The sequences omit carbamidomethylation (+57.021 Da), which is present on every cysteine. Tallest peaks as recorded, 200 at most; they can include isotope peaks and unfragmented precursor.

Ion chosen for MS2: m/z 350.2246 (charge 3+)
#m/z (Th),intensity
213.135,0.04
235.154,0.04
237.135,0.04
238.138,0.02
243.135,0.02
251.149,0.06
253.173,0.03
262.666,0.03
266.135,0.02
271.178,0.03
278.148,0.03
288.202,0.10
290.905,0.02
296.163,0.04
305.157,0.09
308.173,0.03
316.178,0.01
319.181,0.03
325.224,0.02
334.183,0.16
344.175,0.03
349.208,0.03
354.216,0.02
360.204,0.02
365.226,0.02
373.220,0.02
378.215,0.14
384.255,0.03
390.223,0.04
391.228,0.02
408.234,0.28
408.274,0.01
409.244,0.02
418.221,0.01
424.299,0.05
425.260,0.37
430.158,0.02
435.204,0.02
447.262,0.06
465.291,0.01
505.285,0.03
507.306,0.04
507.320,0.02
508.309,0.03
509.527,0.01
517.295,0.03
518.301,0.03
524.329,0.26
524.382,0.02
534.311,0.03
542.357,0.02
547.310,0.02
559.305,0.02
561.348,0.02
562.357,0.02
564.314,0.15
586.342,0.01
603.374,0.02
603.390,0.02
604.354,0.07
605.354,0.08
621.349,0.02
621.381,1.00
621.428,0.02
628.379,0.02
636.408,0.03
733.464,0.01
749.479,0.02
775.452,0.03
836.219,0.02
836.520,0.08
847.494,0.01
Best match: VLSKPVHLR
Match confidence: 99%
Formula: C48H85N15O11
Monoisotopic mass: 1047.6553 Da
Intensity explained: 58%
Bond coverage: 6 of 8
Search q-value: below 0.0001
Source protein: Two-component receiver protein CpdR (cpdR, A0A0H3C5J9)
Residues: 98-106
Organism: Caulobacter vibrioides
Observed mass: 1047.652 Da
Peak assignments:
- y5, 621.381
- y3, 425.260
- y3-17, 408.234
- y4, 524.329
- y2, 288.202
- y7, 836.520
- y5-17, 604.354
- internal HL, 251.149
- internal VH, 237.135
- y3^2+, 213.135
- y4-17, 507.306
- y4^2+, 262.666
- y2-17, 271.178
- b5-18, 507.320
- internal KPV, 325.224
- y6, 749.479

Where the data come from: Sample: Caulobacter vibrioides NA1000. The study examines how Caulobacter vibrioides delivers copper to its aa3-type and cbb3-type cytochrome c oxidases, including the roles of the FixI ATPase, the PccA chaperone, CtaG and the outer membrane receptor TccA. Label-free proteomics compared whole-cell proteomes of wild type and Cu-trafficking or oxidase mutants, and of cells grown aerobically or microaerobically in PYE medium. Recorded for this sample: strain: NA1000; material: whole cells. Proteins were digested with trypsin. Spectra from timsTOF Pro.